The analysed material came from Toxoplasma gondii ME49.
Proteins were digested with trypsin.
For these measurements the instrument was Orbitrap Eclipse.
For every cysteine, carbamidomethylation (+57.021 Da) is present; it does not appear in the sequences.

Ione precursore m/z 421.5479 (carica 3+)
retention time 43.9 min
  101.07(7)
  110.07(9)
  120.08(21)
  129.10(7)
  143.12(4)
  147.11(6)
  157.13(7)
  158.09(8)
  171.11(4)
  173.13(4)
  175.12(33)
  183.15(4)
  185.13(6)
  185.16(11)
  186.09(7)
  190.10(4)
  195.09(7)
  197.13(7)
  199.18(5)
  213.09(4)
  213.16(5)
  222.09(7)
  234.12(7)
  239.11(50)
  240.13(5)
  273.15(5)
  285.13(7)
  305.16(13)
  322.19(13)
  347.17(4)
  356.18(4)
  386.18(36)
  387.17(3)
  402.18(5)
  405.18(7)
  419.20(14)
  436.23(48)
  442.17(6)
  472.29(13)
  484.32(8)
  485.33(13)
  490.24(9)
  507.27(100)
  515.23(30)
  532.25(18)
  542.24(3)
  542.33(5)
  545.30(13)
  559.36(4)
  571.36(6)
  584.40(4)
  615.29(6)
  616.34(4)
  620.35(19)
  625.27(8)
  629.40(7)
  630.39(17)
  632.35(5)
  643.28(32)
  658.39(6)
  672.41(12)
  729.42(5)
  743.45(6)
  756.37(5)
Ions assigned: y1 +R 175.12 | y2 +F 322.19 | y3 +N 436.23 | y4 +A 507.27 | y5 +I 620.35 | b2 +TH 239.11 | b3 +F 386.18 | b4 +E 515.23 | b5 +Q 643.28 | b6 +I 756.37 | y1-NH3 158.09 | y2-NH3 305.16 | y3-NH3 419.20 | y4-NH3 490.24 | b5-H2O 625.27 | a5 615.29 | int IA-CO 157.13 | int IA 185.13 | int AN 186.09 | int HF 285.13 | int FEQ-H2O 387.17 | int FEQ 405.18 | int HFEQ 542.24 | immonium Q 101.07 | immonium H 110.07 | immonium F 120.08
Plausible peptides:
1) THFEQIANFR, probability 99%
Modifications: none | Elemental formula: C57H83N17O16 | Calculated monoisotopic mass: 1261.6204 Da | Matched intensity: 66% | Backbone bonds with an ion: 8 of 9 | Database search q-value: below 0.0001 | Protein: Phosphodiesterase (TGME49_280410, A0A125YZR8) | Protein's organism: Toxoplasma gondii